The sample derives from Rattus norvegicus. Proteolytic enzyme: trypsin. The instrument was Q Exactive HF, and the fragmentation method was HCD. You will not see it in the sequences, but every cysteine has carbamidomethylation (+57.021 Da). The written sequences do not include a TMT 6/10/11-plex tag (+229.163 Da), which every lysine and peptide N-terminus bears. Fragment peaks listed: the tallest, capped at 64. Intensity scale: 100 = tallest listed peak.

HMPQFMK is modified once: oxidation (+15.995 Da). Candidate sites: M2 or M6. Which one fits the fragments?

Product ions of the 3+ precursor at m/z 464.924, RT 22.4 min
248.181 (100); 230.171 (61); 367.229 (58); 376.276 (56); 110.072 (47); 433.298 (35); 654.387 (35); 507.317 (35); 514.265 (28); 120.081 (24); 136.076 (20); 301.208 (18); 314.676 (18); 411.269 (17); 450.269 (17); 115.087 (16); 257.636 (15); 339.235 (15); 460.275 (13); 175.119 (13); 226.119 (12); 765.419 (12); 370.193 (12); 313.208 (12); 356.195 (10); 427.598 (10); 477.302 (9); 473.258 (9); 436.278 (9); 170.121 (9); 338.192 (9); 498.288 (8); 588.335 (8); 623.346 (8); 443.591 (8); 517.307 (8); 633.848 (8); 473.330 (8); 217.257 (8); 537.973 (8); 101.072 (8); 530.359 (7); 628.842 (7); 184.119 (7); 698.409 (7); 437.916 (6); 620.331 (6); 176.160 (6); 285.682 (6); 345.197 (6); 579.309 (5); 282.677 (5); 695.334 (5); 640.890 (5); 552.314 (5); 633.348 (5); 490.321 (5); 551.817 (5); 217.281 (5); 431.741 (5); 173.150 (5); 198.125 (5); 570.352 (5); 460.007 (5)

Modification at M2 explains y2 at 507.317, b2 at 514.265 and y3 at 654.387; modification at M6 does not. The location is M2: HM(+15.99)PQFMK.

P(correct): 99%
Labelled peaks: y1 = 376.28, y2 = 507.32, y3 = 654.39, b1 = 367.23, b1^2+ = 184.12, b2 = 514.27, b2^2+ = 257.64, b4^2+ = 370.19, y4-17 = 765.42, y5-17^2+ = 431.74, b2-64 = 450.27, a1 = 339.24, prec-64^3+ = 443.59, Imm-Q = 101.07, Imm-H = 110.07, Imm-F = 120.08, tag ion = 230.17